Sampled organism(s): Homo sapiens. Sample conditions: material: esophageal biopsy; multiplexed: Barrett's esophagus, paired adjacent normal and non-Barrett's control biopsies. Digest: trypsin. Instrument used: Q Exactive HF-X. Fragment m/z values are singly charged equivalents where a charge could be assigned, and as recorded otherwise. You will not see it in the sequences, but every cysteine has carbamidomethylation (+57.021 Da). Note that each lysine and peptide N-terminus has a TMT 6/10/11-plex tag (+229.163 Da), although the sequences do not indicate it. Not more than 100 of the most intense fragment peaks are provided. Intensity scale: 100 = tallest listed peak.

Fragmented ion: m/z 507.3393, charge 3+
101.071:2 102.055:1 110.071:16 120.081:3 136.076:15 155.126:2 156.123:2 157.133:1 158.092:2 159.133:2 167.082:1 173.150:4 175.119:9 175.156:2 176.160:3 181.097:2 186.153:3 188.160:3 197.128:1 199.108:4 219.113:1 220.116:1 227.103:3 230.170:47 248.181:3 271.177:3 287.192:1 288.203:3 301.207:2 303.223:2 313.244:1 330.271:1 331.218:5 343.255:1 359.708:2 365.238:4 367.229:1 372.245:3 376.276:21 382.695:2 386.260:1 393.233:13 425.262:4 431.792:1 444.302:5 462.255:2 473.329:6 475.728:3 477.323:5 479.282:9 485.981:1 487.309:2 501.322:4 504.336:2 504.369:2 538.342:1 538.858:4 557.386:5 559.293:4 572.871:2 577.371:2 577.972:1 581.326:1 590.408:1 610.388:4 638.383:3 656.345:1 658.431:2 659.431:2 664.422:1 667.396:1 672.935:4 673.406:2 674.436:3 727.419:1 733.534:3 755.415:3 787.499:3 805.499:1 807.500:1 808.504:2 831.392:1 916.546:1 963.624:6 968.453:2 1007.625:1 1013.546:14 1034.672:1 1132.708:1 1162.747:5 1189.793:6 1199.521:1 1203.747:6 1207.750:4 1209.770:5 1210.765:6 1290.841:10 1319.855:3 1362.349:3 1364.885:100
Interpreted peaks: 376.276: y(1) +K; 733.534: y(2) +K; 431.792: y(3)++ +E; 963.624: y(4) +T; 538.858: y(5)++ +L; 1189.793: y(6) +L; 331.218: b(1) +T; 444.302: b(2) +L; 557.386: b(3) +L; 658.431: b(4) +T; 572.871: b(6)++ +EK; 303.223: a(1); 102.055: imm. E; 230.170: cleaved tag
Proposed peptide: TLLTEKK (70%); alternatively TLLKETK (15%)
Precursor neutral mass: 1518.996 Da